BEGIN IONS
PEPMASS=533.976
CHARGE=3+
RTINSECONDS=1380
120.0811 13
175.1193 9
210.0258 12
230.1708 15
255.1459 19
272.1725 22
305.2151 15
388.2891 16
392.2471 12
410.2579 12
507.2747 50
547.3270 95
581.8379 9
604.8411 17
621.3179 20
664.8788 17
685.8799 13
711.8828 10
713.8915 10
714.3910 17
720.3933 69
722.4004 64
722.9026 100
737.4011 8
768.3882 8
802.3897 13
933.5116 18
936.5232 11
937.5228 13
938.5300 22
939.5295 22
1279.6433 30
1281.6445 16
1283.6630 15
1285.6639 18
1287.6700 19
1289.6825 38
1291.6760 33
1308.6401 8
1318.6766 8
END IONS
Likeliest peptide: (tmtpro)-SN(deam)NFQK(tmtpro)PR
Est. probability: 99%
Could also be: none close
Modified residues: a TMTpro tag on the N-terminus, deamidation on N2 and a TMTpro tag on K6 | Formula: C58[13C]14H116N16[15N]4O20 | Monoisotopic mass: 1598.9026 Da | Explained intensity: 32% | Bond coverage: 6 of 7 | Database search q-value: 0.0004 | Order taken from the database: Q5-K6
What each peak is: imm F at 120.08; y1 at 175.12; y2-NH3 at 255.15; y2 at 272.17; intact tag at 305.22; b1 at 392.25; b2 at 507.27; y6++ at 547.33; y7++ at 604.84; b3 at 621.32; b6++ at 664.88; b4 at 768.39

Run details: Organism: Mus musculus. Sample conditions: material: heart. Enzymatic digestion was performed using trypsin. Spectra were acquired by HCD fragmentation; the instrument was Orbitrap Fusion Lumos.